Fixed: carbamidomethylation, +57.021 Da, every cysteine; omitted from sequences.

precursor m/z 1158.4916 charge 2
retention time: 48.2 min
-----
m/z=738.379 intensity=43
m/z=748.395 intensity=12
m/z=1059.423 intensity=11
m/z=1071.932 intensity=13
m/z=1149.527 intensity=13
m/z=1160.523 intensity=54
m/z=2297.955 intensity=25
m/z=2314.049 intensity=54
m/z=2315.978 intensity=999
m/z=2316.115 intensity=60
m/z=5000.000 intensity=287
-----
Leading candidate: VCEQHFEEPCFDYVGNGTK
Reliability: weak
Measured neutral mass: 2314.969 Da
Fragment annotation: [(2315.978, "p"), (1160.523, "y10"), (738.379, "y7"), (1059.423, "b8")]

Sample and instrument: organism=Adineta vaga. Peptides were produced with trypsin as the protease. The instrument in this experiment was timsTOF Pro.